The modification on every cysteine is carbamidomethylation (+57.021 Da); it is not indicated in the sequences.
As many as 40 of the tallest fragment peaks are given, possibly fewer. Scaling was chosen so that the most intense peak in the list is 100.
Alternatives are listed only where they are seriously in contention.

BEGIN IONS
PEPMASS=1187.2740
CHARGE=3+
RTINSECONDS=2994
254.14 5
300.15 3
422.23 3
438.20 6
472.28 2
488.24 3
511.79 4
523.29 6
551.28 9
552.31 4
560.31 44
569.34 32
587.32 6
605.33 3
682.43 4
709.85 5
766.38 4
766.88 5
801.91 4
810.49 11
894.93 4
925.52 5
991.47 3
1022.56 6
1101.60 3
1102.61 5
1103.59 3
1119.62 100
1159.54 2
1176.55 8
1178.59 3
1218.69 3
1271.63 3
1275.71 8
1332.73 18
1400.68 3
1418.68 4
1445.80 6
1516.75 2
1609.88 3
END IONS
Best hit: ATVFSVEQENALELADAYYLGGVPPDQLPPSLR
Est. probability: 90%
Calculated mass: 3558.7882 Da
Intensity explained: 84%
Residues the ladder does not order: A1-V6, E7-E9, N10-A11, L12-E13, L14-Y19, P29-R33
Assigned peaks:
569.34: y5
682.43: y6
810.49: y7
925.52: y8
1022.56: y9
511.79: y9^2
1119.62: y10
560.31: y10^2
1218.69: y11
1275.71: y12
1332.73: y13
1445.80: y14
605.33: b6
991.47: b9
1176.55: b11
1418.68: b13
552.31: y5-NH3
1101.60: y10-H2O
587.32: b6-H2O
1159.54: b11-NH3
1271.63: b12-H2O
1400.68: b13-H2O
438.20: PPDQ internal
551.28: PPDQL internal

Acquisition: Sample species: Sus scrofa domesticus. Enzyme: trypsin. These are HCD spectra acquired on Q Exactive HF.